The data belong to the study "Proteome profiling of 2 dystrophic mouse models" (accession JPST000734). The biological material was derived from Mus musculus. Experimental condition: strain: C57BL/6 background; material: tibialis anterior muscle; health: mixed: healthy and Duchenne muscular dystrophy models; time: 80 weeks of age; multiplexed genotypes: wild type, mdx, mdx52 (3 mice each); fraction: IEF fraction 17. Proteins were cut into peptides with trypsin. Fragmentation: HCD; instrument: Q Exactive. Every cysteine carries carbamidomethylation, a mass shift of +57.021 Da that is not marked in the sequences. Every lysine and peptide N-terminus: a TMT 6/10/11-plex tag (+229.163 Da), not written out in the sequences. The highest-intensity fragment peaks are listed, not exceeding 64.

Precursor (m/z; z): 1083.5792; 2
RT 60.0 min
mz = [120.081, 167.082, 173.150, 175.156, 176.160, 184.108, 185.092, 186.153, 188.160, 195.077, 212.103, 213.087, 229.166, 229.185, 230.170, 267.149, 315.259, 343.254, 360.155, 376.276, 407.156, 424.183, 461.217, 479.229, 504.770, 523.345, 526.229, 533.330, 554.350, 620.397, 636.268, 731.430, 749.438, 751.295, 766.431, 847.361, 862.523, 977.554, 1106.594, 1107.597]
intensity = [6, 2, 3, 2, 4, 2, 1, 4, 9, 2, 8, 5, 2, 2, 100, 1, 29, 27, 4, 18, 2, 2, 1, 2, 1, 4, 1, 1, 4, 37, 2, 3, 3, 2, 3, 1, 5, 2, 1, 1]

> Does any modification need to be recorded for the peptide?
Nope.

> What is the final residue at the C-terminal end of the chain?
It is lysine (K).

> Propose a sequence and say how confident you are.
IPNPDFFEDLEPFK (confidence 99%)

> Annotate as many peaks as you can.
120.081: immonium F, 184.108: int. PN-CO, 185.092: int. PD-CO, 212.103: int. PN, 213.087: int. PD, 230.170: tag ion, 315.259: a1, 343.254: b1, 360.155: int. PDF, 376.276: y1, 424.183: int. FFE, 523.345: y2, 554.350: b3, 620.397: y3, 636.268: int. PDFFE, 731.430: y4-H2O, 749.438: y4, 751.295: int. PDFFED, 766.431: b5, 862.523: y5, 977.554: y6, 1106.594: y7, 1107.597: y7 iso1

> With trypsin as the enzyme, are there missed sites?
Count: 0.

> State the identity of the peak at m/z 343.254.
Peak at m/z 343.254, assigned b1: the first residue (I), charge 1+.

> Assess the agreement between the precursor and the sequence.
theoretical_mz=1083.5798; error=-0.6 ppm.

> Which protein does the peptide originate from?
Calnexin (Canx, P35564), residues 403 to 416.